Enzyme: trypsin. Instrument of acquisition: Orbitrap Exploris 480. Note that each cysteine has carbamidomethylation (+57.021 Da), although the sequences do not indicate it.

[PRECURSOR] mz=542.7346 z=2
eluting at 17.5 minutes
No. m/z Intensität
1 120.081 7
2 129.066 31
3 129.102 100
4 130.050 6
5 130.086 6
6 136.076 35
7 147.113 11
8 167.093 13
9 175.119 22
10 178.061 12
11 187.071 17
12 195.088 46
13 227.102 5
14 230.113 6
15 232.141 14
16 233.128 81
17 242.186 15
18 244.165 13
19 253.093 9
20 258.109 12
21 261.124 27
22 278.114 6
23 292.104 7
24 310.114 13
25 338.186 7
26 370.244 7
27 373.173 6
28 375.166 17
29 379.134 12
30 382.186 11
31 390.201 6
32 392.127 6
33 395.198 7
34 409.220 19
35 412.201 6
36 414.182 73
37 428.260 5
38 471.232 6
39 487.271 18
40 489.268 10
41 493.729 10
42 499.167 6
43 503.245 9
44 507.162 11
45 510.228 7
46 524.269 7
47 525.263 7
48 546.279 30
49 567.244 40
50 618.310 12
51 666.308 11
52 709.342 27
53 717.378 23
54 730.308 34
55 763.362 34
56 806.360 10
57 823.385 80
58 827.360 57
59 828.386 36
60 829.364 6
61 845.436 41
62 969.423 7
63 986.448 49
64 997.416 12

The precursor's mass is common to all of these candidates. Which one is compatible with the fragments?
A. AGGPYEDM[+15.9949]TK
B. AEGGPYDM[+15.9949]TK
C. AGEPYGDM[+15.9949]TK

AGEPYGDM[+15.9949]TK, candidate C. Matched b and y fragment ions: 4 for A, 6 for B and 9 for C.

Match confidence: 99%
Peak assignments:
129.102 → y1-H2O+
414.182 → y7++
827.360 → y7+
567.244 → y5+
136.076 → imm. Y
730.308 → y6+
763.362 → y7-CH4SO+
129.066 → b2+
258.109 → b3+
147.113 → y1+
666.308 → y6-CH4SO+
382.186 → y7-CH4SO++
503.245 → y5-CH4SO+
395.198 → y3+
510.228 → y4+
230.113 → a3+
130.086 → y1-NH3+